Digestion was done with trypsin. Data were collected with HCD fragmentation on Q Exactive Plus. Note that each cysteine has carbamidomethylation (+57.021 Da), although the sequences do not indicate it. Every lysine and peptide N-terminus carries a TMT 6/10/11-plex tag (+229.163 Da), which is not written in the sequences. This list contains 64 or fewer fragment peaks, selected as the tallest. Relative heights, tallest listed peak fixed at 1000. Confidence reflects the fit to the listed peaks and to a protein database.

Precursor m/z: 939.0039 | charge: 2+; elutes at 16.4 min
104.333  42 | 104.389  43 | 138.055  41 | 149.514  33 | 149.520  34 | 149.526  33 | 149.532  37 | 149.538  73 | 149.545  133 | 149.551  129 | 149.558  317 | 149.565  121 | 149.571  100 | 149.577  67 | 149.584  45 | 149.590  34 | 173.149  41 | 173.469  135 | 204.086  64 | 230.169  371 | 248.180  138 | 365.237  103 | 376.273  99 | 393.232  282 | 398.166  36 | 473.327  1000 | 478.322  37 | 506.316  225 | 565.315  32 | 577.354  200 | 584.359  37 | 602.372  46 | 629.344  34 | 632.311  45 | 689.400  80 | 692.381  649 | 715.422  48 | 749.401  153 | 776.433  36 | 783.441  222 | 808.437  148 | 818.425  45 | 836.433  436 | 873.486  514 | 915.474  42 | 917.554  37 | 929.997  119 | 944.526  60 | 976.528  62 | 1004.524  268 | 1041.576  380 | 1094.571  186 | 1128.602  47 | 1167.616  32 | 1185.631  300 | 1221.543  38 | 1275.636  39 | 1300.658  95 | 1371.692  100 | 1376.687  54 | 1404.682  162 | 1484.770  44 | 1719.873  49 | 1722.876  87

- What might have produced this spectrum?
  YLADGSPAPSSEPK (99%)

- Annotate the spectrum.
  473.327,y2
692.381,b4
873.486,y6
836.433,b6
1041.576,y8
230.169,tag ion
1185.631,y10
393.232,b1
1004.524,b8
506.316,b2
577.354,b3
1404.682,b12
749.401,b5
808.437,a6
929.997,precursor-H2O++
365.237,a1
1371.692,y12
376.273,y1
1300.658,y11
689.400,y4
976.528,a8
944.526,y7
1376.687,a12
1128.602,y9
602.372,y3
818.425,b6-H2O
1484.770,y13
915.474,b7-H2O
1275.636,b11
584.359,y3-H2O
478.322,a2
776.433,y5
1167.616,y10-H2O

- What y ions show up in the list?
  y1, y2, y3, y4, y5, y6, y7, y8, y9, y10, y11, y12 and y13.

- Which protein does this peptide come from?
  UDP-galactopyranose mutase-like protein (CTHT_0002740, G0RZF1, Chaetomium thermophilum), residues 348 to 361.

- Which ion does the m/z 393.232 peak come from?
  Ion: b1. m/z: 393.232. Corresponds to the first residue (Y), charge 1+.